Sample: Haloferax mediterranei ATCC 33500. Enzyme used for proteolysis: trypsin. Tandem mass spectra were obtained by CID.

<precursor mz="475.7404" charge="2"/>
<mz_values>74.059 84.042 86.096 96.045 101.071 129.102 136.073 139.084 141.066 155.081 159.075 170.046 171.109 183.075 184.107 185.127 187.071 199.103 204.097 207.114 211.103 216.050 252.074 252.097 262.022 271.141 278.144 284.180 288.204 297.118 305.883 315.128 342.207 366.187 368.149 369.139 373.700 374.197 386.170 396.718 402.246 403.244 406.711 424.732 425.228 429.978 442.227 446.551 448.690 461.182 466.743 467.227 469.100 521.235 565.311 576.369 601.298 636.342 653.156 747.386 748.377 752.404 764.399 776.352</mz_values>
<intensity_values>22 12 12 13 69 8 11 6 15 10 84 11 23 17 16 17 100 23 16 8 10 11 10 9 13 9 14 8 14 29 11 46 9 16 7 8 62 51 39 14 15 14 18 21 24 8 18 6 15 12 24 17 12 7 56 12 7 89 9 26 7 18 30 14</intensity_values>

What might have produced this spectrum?
DAQAYNIR (prob. 99%)

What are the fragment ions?
86.10 (immonium L/I); 101.07 (immonium Q); 136.07 (immonium Y); 159.08 (a2); 187.07 (b2); 271.14 (int. AQA); 288.20 (y2); 297.12 (b3-18); 315.13 (b3); 369.14 (b4-17); 374.20 (y6-17^2+); 386.17 (b4); 402.25 (y3); 467.23 (precursor-17^2+); 565.31 (y4); 636.34 (y5); 747.39 (y6-17); 764.40 (y6); 776.35 (b7)

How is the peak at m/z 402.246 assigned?
Ion y3 is the peak at m/z 402.246: the last 3 residues (NIR), charge 1+.

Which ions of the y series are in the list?
y2, y3, y4, y5 and y6.

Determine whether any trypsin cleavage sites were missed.
No site was missed.